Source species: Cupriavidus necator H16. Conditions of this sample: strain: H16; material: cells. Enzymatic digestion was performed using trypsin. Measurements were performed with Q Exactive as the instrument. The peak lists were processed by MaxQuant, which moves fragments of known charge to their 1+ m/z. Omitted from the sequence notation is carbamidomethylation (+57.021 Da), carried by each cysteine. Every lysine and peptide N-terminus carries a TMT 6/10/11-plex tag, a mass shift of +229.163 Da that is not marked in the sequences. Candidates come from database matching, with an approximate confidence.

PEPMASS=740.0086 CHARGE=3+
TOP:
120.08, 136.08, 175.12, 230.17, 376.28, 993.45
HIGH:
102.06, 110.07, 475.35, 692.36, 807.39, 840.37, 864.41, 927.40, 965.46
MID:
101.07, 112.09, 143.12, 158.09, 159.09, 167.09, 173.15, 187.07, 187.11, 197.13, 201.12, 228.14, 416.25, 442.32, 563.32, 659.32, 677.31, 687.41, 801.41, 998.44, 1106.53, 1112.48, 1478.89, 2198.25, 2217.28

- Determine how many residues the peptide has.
  It has 16 residues.

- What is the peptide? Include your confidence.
  WFEDGELNASYNCLDR
Probability correct: 99%

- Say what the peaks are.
  immonium E (102.06); immonium R-NH3 (112.09); immonium F (120.08); immonium Y (136.08); y1-NH3 (158.09); immonium W (159.09); y1 (175.12); internal GE (187.07); internal LN (228.14); tag ion (230.17); b1 (416.25); b2 (563.32); y5 (677.31); b3 (692.36); b4 (807.39); y6 (840.37); b5 (864.41); y7 (927.40); a6 (965.46); b6 (993.45); y8 (998.44); b7 (1106.53); y9 (1112.48)

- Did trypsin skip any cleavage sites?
  None were missed.

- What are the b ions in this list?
  b1, b2, b3, b4, b5, b6 and b7.

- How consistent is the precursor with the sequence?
  The m/z should be 740.0073 in theory, so the error is +1.8 ppm.

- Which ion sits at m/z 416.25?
  The ion b1 accounts for m/z 416.25: the first residue (W), charge 1+.